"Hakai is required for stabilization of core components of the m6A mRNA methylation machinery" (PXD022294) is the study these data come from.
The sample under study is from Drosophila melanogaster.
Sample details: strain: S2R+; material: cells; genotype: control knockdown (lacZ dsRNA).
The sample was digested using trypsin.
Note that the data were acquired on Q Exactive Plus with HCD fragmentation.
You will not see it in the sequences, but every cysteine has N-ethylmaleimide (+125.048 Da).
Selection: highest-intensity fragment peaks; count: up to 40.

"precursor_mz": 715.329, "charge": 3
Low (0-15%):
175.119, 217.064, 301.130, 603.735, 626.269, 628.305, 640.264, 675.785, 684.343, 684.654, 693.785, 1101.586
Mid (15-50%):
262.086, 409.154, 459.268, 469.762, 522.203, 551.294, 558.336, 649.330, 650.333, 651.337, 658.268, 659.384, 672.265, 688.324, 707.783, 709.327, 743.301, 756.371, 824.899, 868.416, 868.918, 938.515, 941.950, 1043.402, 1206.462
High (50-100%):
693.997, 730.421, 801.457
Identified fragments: 175.119 [y1], 459.268 [y4], 558.336 [y5], 659.384 [y6], 730.421 [y7], 801.457 [y8], 938.515 [y9], 469.762 [y9^2], 1101.586 [y10], 551.294 [y10^2], 684.343 [y12^2], 756.371 [y14^2], 824.899 [y15^2], 868.416 [y16^2], 941.950 [y17^2], 628.305 [y17^3], 262.086 [b2], 409.154 [b3], 1043.402 [b9], 522.203 [b9^2], 1206.462 [b10], 603.735 [b10^2], 672.265 [b11^2], 707.783 [b12^2], 743.301 [b13^2], 626.269 [b6-64], 693.997 [prec-64^3], 709.327 [prec-18^3], 301.130 [internal-YH], 868.918 [y16^2+i]
Suggested sequence: M(+15.99)NFSHGSHEYHAATVANVR
Chance of being right: 0.99
Lower-ranked matches: none
PTMs: oxidation on M1
Bonds covered: 13 of 18
From protein: Pyruvate kinase (Pyk, O62619)
Order taken from the database: M1-N2, G6-S7, H8-E9, A16-V18